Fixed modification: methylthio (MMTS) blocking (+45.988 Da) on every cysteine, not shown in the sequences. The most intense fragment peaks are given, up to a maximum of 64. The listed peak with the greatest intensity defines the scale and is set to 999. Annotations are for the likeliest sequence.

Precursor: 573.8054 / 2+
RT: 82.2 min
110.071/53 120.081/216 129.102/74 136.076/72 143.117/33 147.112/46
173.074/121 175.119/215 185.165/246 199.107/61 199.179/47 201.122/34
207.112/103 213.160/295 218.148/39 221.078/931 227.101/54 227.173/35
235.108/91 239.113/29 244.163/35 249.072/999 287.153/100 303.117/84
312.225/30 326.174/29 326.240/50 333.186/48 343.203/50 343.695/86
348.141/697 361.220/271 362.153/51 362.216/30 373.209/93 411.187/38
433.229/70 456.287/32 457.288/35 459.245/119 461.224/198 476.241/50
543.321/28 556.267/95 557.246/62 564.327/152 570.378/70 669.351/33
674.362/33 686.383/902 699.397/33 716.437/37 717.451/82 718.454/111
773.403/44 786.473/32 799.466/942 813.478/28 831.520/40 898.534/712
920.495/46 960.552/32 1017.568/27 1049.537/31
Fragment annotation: y1 +R (175.119), y3 +SV (361.220), y4 +D (476.241), y5 2+ +P (287.153), y6 +L (686.383), y6 2+ (343.695), y7 +I (799.466), y8 +V (898.534), b2 +CV (249.072), b3 +V (348.141), b4 +I (461.224), y5-NH3 (556.267), y6-NH3 (669.351), a2 (221.078), a4 (433.229), internal VI-CO (185.165), internal VI (213.160), internal VVI (312.225)
Top candidate: CVVILPDSVR [high]
Chemical formula: C49H87N13O14S2; Calculated mass: 1145.5937 Da; Matched intensity: 72%; Bonds covered: 7 of 9; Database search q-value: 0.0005; Taxon: Rattus norvegicus

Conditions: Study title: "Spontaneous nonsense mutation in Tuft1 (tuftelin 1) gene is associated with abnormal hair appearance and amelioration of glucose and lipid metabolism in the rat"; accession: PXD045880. Biological source: Rattus norvegicus. The sample: strain: BXH6 recombinant inbred; material: liver; genotype: wild type. Enzyme used for proteolysis: trypsin. Instrument and fragmentation method: Orbitrap Exploris 480, HCD.